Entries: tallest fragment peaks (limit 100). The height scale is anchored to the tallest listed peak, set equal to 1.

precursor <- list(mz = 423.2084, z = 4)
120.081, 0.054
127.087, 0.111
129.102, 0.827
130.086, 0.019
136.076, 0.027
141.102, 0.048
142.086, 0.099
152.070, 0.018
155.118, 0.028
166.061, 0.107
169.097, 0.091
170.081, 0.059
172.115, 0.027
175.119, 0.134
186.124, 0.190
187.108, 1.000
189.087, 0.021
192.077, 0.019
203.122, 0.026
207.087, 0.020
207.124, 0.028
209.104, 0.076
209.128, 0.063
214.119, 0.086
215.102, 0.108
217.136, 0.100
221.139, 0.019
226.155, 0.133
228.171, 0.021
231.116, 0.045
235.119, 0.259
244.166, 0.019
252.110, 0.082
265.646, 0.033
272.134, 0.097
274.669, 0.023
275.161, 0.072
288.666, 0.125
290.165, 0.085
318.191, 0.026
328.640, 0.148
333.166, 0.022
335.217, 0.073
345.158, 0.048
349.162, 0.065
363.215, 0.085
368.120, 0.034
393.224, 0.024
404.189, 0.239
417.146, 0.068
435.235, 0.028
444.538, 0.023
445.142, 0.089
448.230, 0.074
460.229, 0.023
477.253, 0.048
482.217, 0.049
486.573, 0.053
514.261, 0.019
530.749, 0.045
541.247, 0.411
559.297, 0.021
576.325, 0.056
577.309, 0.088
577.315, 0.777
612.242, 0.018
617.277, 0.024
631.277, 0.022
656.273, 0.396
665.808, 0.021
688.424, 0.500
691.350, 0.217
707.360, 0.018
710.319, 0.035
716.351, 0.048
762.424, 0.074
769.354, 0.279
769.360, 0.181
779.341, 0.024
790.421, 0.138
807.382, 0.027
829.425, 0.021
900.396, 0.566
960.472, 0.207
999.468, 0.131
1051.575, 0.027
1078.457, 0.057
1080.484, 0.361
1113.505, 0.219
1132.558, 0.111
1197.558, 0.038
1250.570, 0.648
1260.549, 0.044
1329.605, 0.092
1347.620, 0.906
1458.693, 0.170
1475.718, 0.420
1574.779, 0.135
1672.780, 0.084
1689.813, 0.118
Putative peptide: DVKPHNVMIDHDNR (very high)
Formula: C70H112N24O23S
Intensity explained: 60%
Cleavages seen: 12 of 13
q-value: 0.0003
Protein match: non-specific serine/threonine protein kinase (NEMVEDRAFT_v1g166091, A7S3V6)
Position in protein: 157-170
Measured neutral mass: 1688.804 Da
Order taken from the database: D12-N13
Fragment assignments: 175.119 y1 | 186.124 int(NV-CO) | 187.108 a2 | 203.122 int(VM-CO) | 207.124 int(PH-CO) | 214.119 int(NV) | 215.102 b2 | 226.155 int(KP) | 228.171 int(VK) | 231.116 int(VM) | 235.119 int(PH) | 252.110 int(HN) | 272.134 y2-NH3 | 328.640 y5++ | 345.158 int(NVM) | 349.162 int(PHN) | 363.215 int(KPH) | 368.120 int(DHD) | 404.189 y3 | 448.230 int(PHNV) | 477.253 int(KPHN) | 482.217 int(HNVM) | 541.247 y4 | 559.297 b5-H2O | 577.309 b5 | 617.277 y10-NH3++ | 656.273 y5 | 665.808 y11-NH3++ | 691.350 b6 | 762.424 a7 | 769.360 y6 | 790.421 b7 | 900.396 y7 | 999.468 y8 | 1113.505 y9 | 1132.558 b10-NH3 | 1250.570 y10 | 1329.605 y11-H2O | 1347.620 y11 | 1458.693 y12-NH3 | 1475.718 y12 | 1574.779 y13 | 1689.813 precursor

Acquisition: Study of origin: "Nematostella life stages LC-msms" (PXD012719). The sample was obtained from Nematostella vectensis. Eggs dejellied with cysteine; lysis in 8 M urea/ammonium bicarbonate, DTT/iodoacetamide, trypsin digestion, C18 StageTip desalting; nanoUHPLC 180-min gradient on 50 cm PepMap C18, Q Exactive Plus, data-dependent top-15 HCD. Proteins were proteolysed with trypsin. The software merged each recognised isotope cluster into one peak at charge 1.